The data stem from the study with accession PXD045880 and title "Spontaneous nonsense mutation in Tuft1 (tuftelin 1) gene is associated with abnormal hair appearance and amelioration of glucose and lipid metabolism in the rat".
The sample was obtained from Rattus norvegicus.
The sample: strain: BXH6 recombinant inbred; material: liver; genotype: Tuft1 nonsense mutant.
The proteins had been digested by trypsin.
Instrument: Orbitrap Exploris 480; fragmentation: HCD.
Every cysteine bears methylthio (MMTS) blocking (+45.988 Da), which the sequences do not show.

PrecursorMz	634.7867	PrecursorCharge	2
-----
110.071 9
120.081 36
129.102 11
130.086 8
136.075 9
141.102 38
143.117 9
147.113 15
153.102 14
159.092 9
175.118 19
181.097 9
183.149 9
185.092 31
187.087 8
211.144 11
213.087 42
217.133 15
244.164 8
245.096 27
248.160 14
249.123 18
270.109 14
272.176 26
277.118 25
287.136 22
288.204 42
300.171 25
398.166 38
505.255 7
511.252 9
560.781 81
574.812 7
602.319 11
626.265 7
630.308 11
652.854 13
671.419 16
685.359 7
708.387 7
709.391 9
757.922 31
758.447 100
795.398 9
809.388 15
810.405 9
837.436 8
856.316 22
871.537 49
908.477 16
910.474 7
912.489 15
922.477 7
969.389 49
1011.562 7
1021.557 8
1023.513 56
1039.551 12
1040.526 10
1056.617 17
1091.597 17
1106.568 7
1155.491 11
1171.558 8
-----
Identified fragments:
* 129.102 = y1-H2O
* 130.086 = y1-NH3
* 147.113 = y1
* 159.092 = imm. W
* 272.176 = a2
* 300.171 = b2
* 626.265 = y6
* 856.316 = y8
* 969.389 = y9
* 1155.491 = y10
Peptide candidates:
- IWLDDVSCSGK | good, 90%
Modifications: only the fixed ones; Molecular formula: C54H85N13O18S2; Calculated monoisotopic mass: 1267.5577 Da; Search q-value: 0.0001; Neutral mass: 1267.559 Da; Residues whose order the peaks leave open: V6-G10